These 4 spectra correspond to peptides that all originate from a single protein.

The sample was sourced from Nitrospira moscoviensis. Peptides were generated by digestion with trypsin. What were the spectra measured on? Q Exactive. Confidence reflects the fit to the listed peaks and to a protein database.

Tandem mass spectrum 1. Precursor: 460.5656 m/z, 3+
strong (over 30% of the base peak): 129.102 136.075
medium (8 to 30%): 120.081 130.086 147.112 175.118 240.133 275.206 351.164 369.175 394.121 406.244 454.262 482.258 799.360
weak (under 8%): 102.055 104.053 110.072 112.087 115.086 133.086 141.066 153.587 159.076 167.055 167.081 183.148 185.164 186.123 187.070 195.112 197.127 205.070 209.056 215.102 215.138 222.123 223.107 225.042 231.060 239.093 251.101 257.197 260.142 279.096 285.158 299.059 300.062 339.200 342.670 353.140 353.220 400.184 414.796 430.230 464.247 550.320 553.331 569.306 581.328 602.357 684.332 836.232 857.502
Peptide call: [-17.0265]-QKELVDDYMKK [99%]
Assigned peaks: imm. E at 102.055 | imm. M at 104.053 | y1-H2O at 129.102 | y1-NH3 at 130.086 | imm. Y at 136.075 | y1 at 147.112 | y3-NH3²⁺ at 195.112 | internal-VD at 215.102 | b2-H2O at 222.123 | b2-NH3 at 223.107 | internal-DD at 231.060 | b2 at 240.133 | internal-DY-CO at 251.101 | y2-H2O at 257.197 | internal-MK at 260.142 | y2 at 275.206 | internal-DY at 279.096 | y4²⁺ at 285.158 | y5²⁺ at 342.670 | b3-H2O at 351.164 | b3 at 369.175 | internal-DDY at 394.121 | y6²⁺ at 400.184 | y3 at 406.244 | a4 at 454.262 | b4-H2O at 464.247 | b4 at 482.258 | a5 at 553.331 | y4 at 569.306 | b5 at 581.328 | y5 at 684.332 | y6 at 799.360

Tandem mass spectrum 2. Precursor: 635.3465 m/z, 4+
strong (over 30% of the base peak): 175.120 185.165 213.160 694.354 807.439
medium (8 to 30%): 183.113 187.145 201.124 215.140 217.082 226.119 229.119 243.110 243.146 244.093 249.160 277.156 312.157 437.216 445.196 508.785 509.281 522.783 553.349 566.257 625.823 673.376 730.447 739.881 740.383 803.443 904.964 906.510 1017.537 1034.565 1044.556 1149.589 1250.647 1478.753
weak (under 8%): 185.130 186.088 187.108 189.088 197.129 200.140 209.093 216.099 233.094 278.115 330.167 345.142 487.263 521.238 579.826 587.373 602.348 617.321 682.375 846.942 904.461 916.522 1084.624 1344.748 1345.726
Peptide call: IVIYNKDTIDLTDQVIKEFDR [99%]
Assigned peaks: y1 at 175.120 | a2 at 185.165 | internal-TI-CO at 187.145 | internal-DT-CO at 189.088 | internal-TI-H2O at 197.129 | internal-ID-CO at 201.124 | b2 at 213.160 | internal-TI at 215.140 | internal-DQ-CO at 216.099 | internal-DT at 217.082 | internal-ID at 229.119 | internal-NK at 243.146 | internal-DQ at 244.093 | internal-IY-CO at 249.160 | internal-IY at 277.156 | internal-YN at 278.115 | internal-DTI-H2O at 312.157 | internal-DTI at 330.167 | internal-TDQ at 345.142 | y3 at 437.216 | internal-DTID at 445.196 | y8-H2O²⁺ at 508.785 | internal-YNKD at 521.238 | y4 at 566.257 | y10²⁺ at 625.823 | y5 at 694.354 | y12²⁺ at 739.881 | y12²⁺ isotope at 740.383 | y6 at 807.439 | y14²⁺ at 846.942 | y15²⁺ at 904.461 | y15²⁺ isotope at 904.964 | y7 at 906.510 | y8-NH3 at 1017.537 | y8 at 1034.565 | y9 at 1149.589 | y10 at 1250.647 | y11-H2O at 1345.726 | y12 at 1478.753

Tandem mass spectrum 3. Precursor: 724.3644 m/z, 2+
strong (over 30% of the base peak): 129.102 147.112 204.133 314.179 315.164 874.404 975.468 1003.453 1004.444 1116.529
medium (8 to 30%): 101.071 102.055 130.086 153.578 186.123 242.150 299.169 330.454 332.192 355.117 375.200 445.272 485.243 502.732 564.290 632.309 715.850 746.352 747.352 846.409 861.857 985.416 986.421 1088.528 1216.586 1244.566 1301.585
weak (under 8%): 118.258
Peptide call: RAQEFNQELQGK [99%]
Assigned peaks: imm. Q at 101.071 | imm. E at 102.055 | y1-H2O at 129.102 | y1-NH3 at 130.086 | y1 at 147.112 | y2-H2O at 186.123 | y2 at 204.133 | internal-LQ at 242.150 | internal-LQG at 299.169 | y3-H2O at 314.179 | y3-NH3 at 315.164 | y3 at 332.192 | y4 at 445.272 | b4 at 485.243 | b5 at 632.309 | precursor-NH3²⁺ at 715.850 | b6 at 746.352 | b7 at 874.404 | b8-NH3 at 986.421 | b8 at 1003.453 | b9 at 1116.529

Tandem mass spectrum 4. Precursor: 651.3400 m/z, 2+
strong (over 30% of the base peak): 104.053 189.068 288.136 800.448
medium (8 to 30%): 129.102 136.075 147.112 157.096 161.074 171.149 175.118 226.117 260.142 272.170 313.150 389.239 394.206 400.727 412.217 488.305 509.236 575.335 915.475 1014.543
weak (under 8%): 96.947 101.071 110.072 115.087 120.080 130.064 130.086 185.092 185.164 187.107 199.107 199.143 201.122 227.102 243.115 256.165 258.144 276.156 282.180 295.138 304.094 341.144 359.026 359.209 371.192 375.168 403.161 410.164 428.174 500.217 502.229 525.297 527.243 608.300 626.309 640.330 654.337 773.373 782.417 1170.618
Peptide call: MGVVDPQSVLEK [99%]
Assigned peaks: imm. Q at 101.071 | imm. M at 104.053 | y1-H2O at 129.102 | y1-NH3 at 130.086 | y1 at 147.112 | internal-GV at 157.096 | a2 at 161.074 | internal-VV-CO at 171.149 | internal-SV at 187.107 | b2 at 189.068 | internal-VV at 199.143 | internal-PQ at 226.117 | internal-GVV at 256.165 | y2-H2O at 258.144 | a3 at 260.142 | y2 at 276.156 | b3 at 288.136 | internal-PQS-H2O at 295.138 | internal-PQS at 313.150 | internal-DPQ at 341.144 | internal-GVVD at 371.192 | y3 at 389.239 | y7²⁺ at 400.727 | internal-PQSV at 412.217 | internal-DPQS at 428.174 | y4 at 488.305 | b5 at 502.229 | internal-PQSVL at 525.297 | y5 at 575.335 | y7 at 800.448 | y8 at 915.475 | y9 at 1014.543

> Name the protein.
Putative Periplasmic chaperone Skp (NITMOv2_1689, A0A0K2GB62).

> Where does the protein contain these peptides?
MGVVDPQSVLEK (33-44), RAQEFNQELQGK (109-120), QKELVDDYMKK (121-131), IVIYNKDTIDLTDQVIKEFDR (159-179).

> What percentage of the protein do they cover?
Coverage 31% (56/182 residues).